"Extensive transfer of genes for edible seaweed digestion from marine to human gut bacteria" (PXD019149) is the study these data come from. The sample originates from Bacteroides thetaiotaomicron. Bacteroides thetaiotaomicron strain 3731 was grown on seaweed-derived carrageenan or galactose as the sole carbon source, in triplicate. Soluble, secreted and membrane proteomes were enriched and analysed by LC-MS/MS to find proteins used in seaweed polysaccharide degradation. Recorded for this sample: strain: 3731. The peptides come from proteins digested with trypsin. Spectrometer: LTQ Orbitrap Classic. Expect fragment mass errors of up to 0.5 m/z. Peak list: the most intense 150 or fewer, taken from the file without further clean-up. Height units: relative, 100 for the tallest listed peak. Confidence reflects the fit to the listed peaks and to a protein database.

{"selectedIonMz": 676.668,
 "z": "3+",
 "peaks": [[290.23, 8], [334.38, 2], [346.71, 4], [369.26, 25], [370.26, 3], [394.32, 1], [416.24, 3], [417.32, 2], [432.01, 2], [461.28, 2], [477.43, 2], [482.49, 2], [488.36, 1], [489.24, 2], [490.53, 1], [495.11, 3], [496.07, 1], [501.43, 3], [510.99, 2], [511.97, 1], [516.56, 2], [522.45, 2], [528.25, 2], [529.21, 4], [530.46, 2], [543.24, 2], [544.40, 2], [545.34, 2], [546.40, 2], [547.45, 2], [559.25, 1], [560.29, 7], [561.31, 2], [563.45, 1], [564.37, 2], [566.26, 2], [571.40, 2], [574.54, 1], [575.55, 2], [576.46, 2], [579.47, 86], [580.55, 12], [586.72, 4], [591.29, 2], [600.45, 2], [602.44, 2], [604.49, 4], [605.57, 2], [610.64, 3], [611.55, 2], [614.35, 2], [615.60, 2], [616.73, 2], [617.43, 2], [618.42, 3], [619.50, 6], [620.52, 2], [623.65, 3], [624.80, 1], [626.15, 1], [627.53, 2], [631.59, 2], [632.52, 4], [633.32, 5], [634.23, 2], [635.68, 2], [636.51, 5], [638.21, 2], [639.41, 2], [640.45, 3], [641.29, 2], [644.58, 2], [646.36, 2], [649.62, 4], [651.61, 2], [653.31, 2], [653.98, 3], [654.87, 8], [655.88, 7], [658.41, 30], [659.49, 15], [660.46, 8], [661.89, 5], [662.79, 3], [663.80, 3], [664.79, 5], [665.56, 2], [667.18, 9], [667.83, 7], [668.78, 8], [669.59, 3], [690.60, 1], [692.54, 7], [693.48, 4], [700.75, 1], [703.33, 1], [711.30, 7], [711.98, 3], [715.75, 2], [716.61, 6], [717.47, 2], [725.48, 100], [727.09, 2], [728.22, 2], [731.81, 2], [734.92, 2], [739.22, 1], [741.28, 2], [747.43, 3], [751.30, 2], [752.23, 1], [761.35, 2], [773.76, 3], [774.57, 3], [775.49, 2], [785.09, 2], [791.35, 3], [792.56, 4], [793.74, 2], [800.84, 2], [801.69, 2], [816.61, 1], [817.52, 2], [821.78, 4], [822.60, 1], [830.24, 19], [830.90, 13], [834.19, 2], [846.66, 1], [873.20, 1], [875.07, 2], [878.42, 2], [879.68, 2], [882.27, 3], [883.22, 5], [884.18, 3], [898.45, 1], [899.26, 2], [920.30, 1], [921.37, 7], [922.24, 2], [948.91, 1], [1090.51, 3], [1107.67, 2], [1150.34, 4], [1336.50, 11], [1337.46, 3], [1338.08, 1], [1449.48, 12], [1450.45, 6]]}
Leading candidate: VM[+15.9949]ELM[+15.9949]DAVDNWIPLPPR
Confidence: 0.99
Molecular formula: C90H142N22O27S2
Theoretical neutral mass: 2026.9856 Da
Share of listed intensity explained: 43%
Backbone bonds with an ion: 7 of 16
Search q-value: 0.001
Protein: Elongation factor Tu (tuf, Q8A463)
Location: 189-205
Peaks accounted for: {"369.26": "y3", "370.26": "y3 iso1", "489.24": "b4", "579.47": "y5", "580.55": "y5 iso1", "692.54": "y6", "693.48": "y6 iso1", "725.48": "b12^2", "751.30": "b6", "830.24": "b14^2", "878.42": "y7", "921.37": "b8", "922.24": "b8 iso1", "1150.34": "b10", "1336.50": "b11", "1337.46": "b11 iso1", "1449.48": "b12", "1450.45": "b12 iso1"}